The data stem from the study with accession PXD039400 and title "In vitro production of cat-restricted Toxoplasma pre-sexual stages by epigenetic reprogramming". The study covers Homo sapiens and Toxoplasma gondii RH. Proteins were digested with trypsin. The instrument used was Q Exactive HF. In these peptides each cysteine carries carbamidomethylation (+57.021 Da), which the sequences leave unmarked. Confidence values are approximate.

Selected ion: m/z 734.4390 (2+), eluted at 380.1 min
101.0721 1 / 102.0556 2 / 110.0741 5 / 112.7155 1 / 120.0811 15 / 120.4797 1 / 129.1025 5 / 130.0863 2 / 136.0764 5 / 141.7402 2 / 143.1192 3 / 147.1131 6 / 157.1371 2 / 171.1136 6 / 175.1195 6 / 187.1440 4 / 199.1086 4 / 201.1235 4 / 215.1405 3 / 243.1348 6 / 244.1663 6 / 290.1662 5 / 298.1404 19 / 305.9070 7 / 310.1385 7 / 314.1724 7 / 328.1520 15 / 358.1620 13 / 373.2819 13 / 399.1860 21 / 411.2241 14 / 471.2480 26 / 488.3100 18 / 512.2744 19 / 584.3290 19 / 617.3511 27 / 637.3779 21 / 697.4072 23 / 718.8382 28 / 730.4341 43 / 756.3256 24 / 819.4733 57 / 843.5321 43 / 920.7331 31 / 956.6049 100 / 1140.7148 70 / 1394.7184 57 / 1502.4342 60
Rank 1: TPEALLLLEDLLK - high, 99%
Modified residues: none | Chemical formula: C68H118N14O21 | Mass error: +2.6 ppm | Explained intensity: 56% | Bonds covered: 10 of 12 | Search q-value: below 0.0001
Peak labels:
102.06 → immonium E
129.10 → y1-H2O
130.09 → y1-NH3
147.11 → y1
171.11 → a2
199.11 → b2
215.14 → LE-CO internal
243.13 → LE internal
298.14 → PEA internal
310.14 → b3-H2O
314.17 → EAL internal
328.15 → b3
358.16 → LED internal
373.28 → y3
399.19 → b4
411.22 → PEAL internal
471.25 → LLED internal
488.31 → y4
512.27 → b5
617.35 → y5
730.43 → y6
843.53 → y7
956.60 → y8
1140.71 → y10